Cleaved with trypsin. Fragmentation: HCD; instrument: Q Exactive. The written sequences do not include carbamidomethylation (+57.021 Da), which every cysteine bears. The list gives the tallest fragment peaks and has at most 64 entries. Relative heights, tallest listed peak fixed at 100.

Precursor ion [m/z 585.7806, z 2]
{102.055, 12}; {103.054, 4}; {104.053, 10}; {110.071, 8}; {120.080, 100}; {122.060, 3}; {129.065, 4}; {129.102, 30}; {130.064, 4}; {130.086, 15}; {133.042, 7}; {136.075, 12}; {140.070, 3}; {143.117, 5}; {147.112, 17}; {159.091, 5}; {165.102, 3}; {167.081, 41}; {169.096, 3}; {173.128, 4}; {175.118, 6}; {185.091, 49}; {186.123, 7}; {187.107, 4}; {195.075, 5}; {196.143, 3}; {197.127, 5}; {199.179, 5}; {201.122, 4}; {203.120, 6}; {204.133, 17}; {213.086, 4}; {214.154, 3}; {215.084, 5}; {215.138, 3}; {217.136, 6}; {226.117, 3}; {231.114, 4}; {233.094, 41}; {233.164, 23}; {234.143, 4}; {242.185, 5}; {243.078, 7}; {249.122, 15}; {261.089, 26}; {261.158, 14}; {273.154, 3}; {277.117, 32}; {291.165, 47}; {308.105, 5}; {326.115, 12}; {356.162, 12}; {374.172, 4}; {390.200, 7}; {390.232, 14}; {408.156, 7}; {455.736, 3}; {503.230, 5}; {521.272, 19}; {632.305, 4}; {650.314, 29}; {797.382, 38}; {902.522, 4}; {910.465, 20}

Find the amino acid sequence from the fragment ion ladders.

The uncharged mass of the precursor at m/z 585.7806 (2+) is 1169.547 Da.

y series, read from the C-terminus, beginning at water plus a proton (19.018):
y1 147.112: +128.094 = K
y2 204.133: +57.021 = G
y3 291.165: +87.032 = S
y4 390.232: +99.067 = V
y5 521.272: +131.040 = M
y6 650.314: +129.042 = E
y7 797.382: +147.068 = F
y8 910.465: +113.083 = L/I
End of the y ladder to MH+: 260.09 = perhaps E + M (order unknown)

Series: b; read from: N-terminus; start: a proton (1.007):
b2 261.089: +260.082 = perhaps E + M (order unknown)
b3 374.172: +113.083 = L/I

Combined: <260.082>LFEMVSGK. These steps give only the mass of each gap. Mass does not tell L from I, so L stands for either.

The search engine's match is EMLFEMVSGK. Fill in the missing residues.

The gap of 260.082 is EM, calculated 260.083.
Calculated mass 1169.546 Da; observed 1169.547 Da.

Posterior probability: 99%
Marked peaks:
102.06: a1
104.05: imm(M)
120.08: imm(F)
129.10: y1-18
130.09: y1-17
147.11: y1
186.12: y2-18
187.11: y2-17
203.12: int. MV-28
204.13: y2
231.11: int. MV
233.09: a2
233.16: int. LF-28
243.08: b2-18
249.12: int. FE-28
261.09: b2
261.16: int. LF
273.15: y3-18
277.12: int. FE
291.17: y3
356.16: b3-18
374.17: b3
390.20: int. LFE
390.23: y4
408.16: int. FEM
455.74: y8^2
503.23: b4-18
521.27: y5
632.31: y6-18
650.31: y6
797.38: y7
910.47: y8